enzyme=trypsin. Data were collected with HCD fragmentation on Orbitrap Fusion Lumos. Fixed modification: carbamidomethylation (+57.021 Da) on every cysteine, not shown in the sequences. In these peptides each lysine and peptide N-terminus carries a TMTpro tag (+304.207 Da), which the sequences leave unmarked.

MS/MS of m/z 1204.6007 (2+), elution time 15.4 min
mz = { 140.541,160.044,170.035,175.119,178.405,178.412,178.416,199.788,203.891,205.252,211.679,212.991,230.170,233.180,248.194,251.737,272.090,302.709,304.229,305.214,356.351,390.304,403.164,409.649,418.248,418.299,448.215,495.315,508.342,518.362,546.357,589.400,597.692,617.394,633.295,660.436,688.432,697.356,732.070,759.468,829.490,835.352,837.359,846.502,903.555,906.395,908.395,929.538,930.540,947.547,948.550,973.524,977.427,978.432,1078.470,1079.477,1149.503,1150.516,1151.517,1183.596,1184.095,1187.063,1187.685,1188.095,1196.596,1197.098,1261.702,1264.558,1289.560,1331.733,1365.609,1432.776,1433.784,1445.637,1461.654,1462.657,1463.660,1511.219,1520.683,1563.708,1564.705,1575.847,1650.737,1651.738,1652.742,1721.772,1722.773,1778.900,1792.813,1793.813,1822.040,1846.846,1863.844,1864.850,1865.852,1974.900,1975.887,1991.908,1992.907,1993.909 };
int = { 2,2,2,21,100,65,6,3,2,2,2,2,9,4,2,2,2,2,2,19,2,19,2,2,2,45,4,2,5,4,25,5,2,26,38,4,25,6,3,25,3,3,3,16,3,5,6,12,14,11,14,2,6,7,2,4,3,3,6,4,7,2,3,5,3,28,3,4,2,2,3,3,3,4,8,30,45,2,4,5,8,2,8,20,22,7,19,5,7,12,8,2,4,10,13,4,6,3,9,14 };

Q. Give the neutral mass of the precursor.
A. It is 2407.187 Da, since (m/z − 1.00728) × 2 gives that value.

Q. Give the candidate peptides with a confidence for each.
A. IQAAASTPTNATAASDANTGDR (very high)

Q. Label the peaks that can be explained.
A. 418.299 b(1), 633.295 y(6), 617.394 b(3), 688.432 b(4), 759.468 b(5), 546.357 b(2), 175.119 y(1), 390.304 a(1), 305.214 tag ion, 846.502 b(6), 930.540 b(7)-H2O isotope, 929.538 b(7)-H2O, 947.547 b(7), 1461.654 y(15), 978.432 y(10) isotope, 977.427 y(10), 589.400 a(3), 906.395 y(9), 518.362 a(2), 660.436 a(4), 448.215 y(4), 1150.516 y(12) isotope, 1149.503 y(12), 835.352 y(8), 1078.470 y(11)

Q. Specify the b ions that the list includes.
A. b1, b2, b3, b4, b5, b6 and b7.

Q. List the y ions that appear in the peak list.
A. y1, y4, y6, y8, y9, y10, y11, y12 and y15.

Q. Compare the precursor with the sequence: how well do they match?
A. Taking 1204.6023 as the calculated m/z, the error equals -1.3 ppm.